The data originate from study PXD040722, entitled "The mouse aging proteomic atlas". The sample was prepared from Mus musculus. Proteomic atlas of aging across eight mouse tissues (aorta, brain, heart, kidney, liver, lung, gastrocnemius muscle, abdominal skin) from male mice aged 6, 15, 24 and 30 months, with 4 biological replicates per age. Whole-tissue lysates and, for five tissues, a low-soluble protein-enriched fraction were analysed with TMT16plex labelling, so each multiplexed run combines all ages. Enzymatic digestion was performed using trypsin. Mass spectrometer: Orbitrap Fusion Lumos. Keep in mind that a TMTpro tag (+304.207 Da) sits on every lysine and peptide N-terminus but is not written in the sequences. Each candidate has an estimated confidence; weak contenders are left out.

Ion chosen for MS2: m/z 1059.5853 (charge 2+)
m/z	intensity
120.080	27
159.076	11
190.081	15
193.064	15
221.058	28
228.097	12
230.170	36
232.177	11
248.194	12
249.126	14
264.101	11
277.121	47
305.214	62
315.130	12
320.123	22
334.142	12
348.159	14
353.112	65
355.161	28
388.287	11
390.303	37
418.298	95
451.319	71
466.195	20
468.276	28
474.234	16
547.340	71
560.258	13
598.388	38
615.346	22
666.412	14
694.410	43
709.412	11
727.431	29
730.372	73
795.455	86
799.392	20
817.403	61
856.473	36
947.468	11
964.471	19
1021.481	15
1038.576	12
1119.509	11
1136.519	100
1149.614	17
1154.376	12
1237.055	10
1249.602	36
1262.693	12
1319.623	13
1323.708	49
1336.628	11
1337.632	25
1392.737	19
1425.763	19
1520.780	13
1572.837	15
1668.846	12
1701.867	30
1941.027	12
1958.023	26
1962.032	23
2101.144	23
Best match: IEFTPEQIEEFK (confidence 99%)
Modifications: only the fixed ones
Molecular formula: C86[13C]14H154N16[15N]4O29
Intensity explained: 41%
Cleavages seen: 9 of 11
Taxon: Mus musculus
Residues whose order the peaks leave open: P5-Q7
Identified fragments: 418.298: b1, 795.455: b4, 451.319: y1, 547.340: b2, 305.214: whole tag, 1323.708: y8, 694.410: b3, 598.388: y2, 390.303: a1, 856.473: y4, 727.431: y3, 355.161: int. PEQ, 120.080: Imm-F, 1149.614: b7, 666.412: a3, 1520.780: b10, 1262.693: b8